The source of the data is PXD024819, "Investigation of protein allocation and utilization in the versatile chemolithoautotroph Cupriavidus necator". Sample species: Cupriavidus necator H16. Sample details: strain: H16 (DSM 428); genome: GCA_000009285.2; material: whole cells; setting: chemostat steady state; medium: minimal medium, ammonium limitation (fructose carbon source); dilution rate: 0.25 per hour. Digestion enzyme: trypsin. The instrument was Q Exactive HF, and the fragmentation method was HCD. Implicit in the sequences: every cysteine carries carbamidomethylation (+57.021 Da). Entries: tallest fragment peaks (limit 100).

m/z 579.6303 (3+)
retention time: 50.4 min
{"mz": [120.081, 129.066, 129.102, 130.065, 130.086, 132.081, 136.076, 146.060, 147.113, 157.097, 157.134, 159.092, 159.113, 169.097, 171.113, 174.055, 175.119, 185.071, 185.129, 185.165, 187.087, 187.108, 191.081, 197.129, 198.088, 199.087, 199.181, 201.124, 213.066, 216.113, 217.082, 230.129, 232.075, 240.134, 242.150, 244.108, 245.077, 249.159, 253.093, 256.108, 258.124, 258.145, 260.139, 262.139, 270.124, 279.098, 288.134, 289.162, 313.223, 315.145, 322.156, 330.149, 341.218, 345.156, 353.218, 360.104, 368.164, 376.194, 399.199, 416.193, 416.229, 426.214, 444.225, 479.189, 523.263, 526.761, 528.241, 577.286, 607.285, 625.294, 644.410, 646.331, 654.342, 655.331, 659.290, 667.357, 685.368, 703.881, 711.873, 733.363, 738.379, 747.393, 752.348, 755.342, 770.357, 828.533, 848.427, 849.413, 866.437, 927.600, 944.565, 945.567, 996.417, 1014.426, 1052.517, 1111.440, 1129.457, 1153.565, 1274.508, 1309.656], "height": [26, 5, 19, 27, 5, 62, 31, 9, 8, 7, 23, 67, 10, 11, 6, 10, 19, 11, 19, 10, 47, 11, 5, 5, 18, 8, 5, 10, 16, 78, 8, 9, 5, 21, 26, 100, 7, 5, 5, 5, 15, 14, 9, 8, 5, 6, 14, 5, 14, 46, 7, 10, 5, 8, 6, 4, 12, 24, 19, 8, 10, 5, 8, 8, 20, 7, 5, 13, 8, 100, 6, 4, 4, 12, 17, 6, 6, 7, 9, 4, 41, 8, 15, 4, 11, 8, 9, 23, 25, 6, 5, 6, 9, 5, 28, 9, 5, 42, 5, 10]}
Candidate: GWALGVTWQLPEHDK (confidence 0.99)
PTMs: none | Monoisotopic mass: 1735.8682 Da | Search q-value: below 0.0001 | Taxon: Cupriavidus necator | Precursor neutral mass: 1735.869 Da
Explained peaks:
* 129.102 = y1-H2O
* 130.086 = y1-NH3
* 147.113 = y1
* 157.097 = internal GV
* 157.134 = internal AL-CO
* 159.092 = imm(W)
* 171.113 = internal LG
* 185.129 = internal AL
* 201.124 = internal VT
* 216.113 = a2
* 230.129 = internal WA-CO
* 240.134 = internal GVT-H2O
* 242.150 = internal QL
* 244.108 = b2
* 253.093 = internal HD
* 256.108 = y4-NH3²⁺
* 258.124 = internal WA
* 258.145 = internal GVT
* 260.139 = internal TW-CO
* 262.139 = y2
* 270.124 = internal TW-H2O
* 288.134 = internal TW
* 315.145 = b3
* 341.218 = internal ALGV
* 399.199 = y3
* 416.193 = internal TWQ
* 444.225 = internal GVTW
* 479.189 = internal PEHD
* 526.761 = y8²⁺
* 528.241 = y4
* 577.286 = y9²⁺
* 607.285 = y5-H2O
* 625.294 = y5
* 646.331 = y11-H2O²⁺
* 655.331 = y11²⁺
* 667.357 = b7-H2O
* 685.368 = b7
* 711.873 = y12²⁺
* 738.379 = y6
* 747.393 = y13²⁺
* 848.427 = y7-H2O
* 849.413 = y7-NH3
* 866.437 = y7
* 1052.517 = y8
* 1153.565 = y9
* 1309.656 = y11